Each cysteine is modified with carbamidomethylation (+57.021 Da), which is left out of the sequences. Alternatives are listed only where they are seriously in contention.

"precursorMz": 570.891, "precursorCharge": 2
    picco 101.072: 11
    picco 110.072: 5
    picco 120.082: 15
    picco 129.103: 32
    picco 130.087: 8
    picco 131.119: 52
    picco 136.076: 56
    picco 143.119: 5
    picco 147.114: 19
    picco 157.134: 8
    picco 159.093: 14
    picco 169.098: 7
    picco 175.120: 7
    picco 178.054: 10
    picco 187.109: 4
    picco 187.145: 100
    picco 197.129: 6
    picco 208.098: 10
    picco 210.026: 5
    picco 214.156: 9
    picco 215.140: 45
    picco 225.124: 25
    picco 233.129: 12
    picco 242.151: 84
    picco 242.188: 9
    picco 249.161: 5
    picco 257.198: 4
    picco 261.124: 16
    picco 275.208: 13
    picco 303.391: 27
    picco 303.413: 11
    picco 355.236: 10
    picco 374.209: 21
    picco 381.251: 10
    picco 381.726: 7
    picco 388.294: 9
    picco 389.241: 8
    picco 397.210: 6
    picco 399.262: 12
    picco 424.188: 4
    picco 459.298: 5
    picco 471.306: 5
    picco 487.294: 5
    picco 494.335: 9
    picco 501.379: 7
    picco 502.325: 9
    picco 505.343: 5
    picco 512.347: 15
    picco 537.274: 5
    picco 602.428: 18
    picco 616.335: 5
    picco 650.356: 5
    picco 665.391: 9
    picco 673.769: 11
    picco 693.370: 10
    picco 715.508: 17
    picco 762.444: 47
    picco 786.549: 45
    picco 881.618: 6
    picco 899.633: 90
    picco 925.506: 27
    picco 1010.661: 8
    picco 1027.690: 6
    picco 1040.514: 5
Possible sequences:
* LQLALTLLKK (0.99)
PTMs: none
Theoretical neutral mass: 1139.7642 Da
Matched intensity: 40%
Backbone bonds with an ion: 9 of 9
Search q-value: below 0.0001
Protein: Lon protease homolog, mitochondrial (Lon, Q7KUT2)
Protein positions: 400-409
Observed mass: 1139.767 Da
Peak identities:
- y1 +K, 147.114
- y2 +K, 275.208
- y3 +L, 388.294
- y4 +L, 501.379
- y5 +T, 602.428
- y6 +L, 715.508
- y7 +A, 786.549
- y8 +L, 899.633
- y9 +Q, 1027.690
- b2 +LQ, 242.151
- b3 +L, 355.236
- y1-H2O, 129.103
- y1-NH3, 130.087
- y2-H2O, 257.198
- y8-H2O, 881.618
- y9-NH3, 1010.661
- y9-H2O²⁺, 505.343
- b2-NH3, 225.124
- a2, 214.156
- int LALT, 399.262
- imm(Q), 101.072

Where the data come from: Sample source (organism): Drosophila melanogaster. Proteins were subjected to digestion with trypsin. Peptide fragmentation: HCD.